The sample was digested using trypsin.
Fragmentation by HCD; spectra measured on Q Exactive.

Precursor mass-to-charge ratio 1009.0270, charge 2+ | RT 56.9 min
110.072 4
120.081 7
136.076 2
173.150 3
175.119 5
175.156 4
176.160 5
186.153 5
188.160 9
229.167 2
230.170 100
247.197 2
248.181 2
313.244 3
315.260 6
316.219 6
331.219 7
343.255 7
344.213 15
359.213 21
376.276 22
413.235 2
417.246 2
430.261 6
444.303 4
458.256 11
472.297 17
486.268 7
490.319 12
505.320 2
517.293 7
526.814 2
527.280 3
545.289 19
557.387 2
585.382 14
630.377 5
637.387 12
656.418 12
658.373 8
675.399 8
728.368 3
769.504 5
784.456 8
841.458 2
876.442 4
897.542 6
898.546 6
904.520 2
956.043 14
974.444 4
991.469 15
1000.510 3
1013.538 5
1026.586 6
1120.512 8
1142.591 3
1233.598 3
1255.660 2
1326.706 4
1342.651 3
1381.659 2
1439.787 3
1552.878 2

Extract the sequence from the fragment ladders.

The uncharged mass of the precursor at m/z 1009.0270 (2+) is 2016.039 Da.

y ions in order from the C-terminus, measured from water plus a proton (19.018):
y1 376.276: +357.258 = K(+229.16)
y2 490.319: +114.043 = N
y3 637.387: +147.068 = F
y4 784.456: +147.069 = F
y5 897.542: +113.086 = L/I
y6 1026.586: +129.044 = E
Beyond the last y ion, up to the whole peptide (MH+): 990.46 = a gap of unknown composition

Stepping through the b ions from the N-terminus, beginning from a proton (1.007):
b1 344.213: +343.206 = N with the terminal +229.16
b2 458.256: +114.043 = N
b3 545.289: +87.033 = S
b4 658.373: +113.084 = L/I
b? 876.442: +218.069 = a gap consistent with A + M(+15.99), or M + S
b? 991.469: +115.027 = D
b? 1120.512: +129.043 = E
b? 1233.598: +113.086 = L/I

Combined: (tmt)-NNSL{218.069}DELFFNK(tmt). These steps give only the mass of each gap. Leu and Ile weigh the same, so both are written L.

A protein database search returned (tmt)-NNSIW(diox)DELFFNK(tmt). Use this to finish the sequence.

218.069 = W(diox) (calculated 218.069)
Total: 2016.036 Da calculated, 2016.039 Da from the precursor.

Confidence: 0.90
Fragment assignments: F immonium = 120.081, tag ion = 230.170, a1 = 316.219, b1 = 344.213, y1 = 376.276, a2 = 430.261, b2 = 458.256, y2 = 490.319, a3 = 517.293, b3-H2O = 527.280, b3 = 545.289, a4 = 630.377, y3 = 637.387, b4 = 658.373, y9-NH3^2+ = 728.368, y4 = 784.456, b5 = 876.442, y5 = 897.542, y5 isotope = 898.546, b6-NH3 = 974.444, b6 = 991.469, parent-NH3^2+ = 1000.510, y6 = 1026.586, b7 = 1120.512, b8 = 1233.598, y8-NH3 = 1342.651